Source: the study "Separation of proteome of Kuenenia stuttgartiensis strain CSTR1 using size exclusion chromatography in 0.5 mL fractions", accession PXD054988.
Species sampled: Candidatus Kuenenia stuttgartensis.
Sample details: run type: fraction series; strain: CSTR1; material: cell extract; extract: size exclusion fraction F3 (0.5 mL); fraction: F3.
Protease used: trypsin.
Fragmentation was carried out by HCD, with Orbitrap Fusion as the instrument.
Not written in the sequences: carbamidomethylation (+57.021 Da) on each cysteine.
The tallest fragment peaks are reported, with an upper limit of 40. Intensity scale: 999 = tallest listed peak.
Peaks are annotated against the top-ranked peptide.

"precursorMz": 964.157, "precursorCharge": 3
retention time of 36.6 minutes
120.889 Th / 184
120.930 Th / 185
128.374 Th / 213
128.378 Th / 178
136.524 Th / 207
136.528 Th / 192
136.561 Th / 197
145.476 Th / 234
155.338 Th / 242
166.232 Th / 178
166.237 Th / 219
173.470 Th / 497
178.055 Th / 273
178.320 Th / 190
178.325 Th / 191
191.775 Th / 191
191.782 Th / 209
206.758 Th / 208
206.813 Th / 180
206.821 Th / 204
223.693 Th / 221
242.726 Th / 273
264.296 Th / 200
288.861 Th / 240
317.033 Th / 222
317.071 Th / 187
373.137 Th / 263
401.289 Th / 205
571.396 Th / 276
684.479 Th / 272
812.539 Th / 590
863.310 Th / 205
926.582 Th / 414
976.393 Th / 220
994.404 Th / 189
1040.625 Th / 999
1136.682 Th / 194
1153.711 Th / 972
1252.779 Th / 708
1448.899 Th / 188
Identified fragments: b4 = 373.137 | y3 = 401.289 | y5 = 571.396 | y6 = 684.479 | y8 = 812.539 | b8-18 = 863.310 | y9 = 926.582 | b9-18 = 976.393 | b9 = 994.404 | y10 = 1040.625 | y11-17 = 1136.682 | y11 = 1153.711 | y12 = 1252.779 | y14 = 1448.899
First choice: DGAEYEDTIGYNNPVVLNNGALAVLLR (prob. 90%)
Monoisotopic mass: 2889.4509 Da | Intensity explained: 50% | Bonds covered: 11 of 26 | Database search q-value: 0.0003 | Observed mass: 2889.449 Da